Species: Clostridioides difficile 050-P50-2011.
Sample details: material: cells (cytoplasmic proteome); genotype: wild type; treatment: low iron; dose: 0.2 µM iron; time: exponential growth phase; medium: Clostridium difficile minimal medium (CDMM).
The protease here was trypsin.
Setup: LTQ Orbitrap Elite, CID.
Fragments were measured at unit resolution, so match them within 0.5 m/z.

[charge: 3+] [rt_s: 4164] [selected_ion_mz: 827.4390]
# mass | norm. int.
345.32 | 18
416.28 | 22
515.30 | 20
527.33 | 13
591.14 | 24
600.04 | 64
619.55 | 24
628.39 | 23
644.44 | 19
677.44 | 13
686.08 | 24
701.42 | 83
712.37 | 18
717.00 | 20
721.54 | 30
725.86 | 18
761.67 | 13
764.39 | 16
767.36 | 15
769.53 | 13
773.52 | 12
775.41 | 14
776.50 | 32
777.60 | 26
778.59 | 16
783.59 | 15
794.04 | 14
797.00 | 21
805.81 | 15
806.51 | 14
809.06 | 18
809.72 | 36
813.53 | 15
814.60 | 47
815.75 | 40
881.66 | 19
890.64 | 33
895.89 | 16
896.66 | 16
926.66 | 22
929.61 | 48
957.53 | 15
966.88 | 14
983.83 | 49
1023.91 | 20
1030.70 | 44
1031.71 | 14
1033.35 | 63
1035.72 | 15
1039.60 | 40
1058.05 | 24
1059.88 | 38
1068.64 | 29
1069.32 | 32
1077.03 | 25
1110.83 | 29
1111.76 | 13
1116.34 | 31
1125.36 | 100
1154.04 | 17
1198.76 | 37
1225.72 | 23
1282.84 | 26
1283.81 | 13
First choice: GDQIIKGDVIADGPATDLGEVALGR (firm)
Modified residues: none | Formula: C106H178N30O38 | Monoisotopic mass: 2479.2918 Da | Intensity explained: 67% | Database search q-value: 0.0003 | Protein match: DNA-directed RNA polymerase subunit beta (rpoB, Q18CF1) | Protein positions: 746-770 | Protein's organism: Clostridioides difficile
Ions assigned: b23++ (1125.36); y7 (701.42); y12++ (600.04); b21++ (1033.35); b20++ (983.83); y9 (929.61); y8 (814.60); y10 (1030.70); b10 (1039.60); b22-H2O++ (1059.88); y12 (1198.76); b18++ (890.64); b16++ (776.50); b23-H2O++ (1116.34); y15++ (721.54); b11 (1110.83); b22++ (1068.64); b13 (1282.84); y14++ (686.08); y13++ (628.39); b12 (1225.72); y4 (416.28); b9 (926.66); b15-H2O++ (717.00); y5 (515.30); y6 (644.44); b18-H2O++ (881.66); y3 (345.32); b7 (712.37); b15++ (725.86); b24++ (1154.04); y10 13C (1031.71); b13 13C (1283.81); b11 13C (1111.76); b5 (527.33)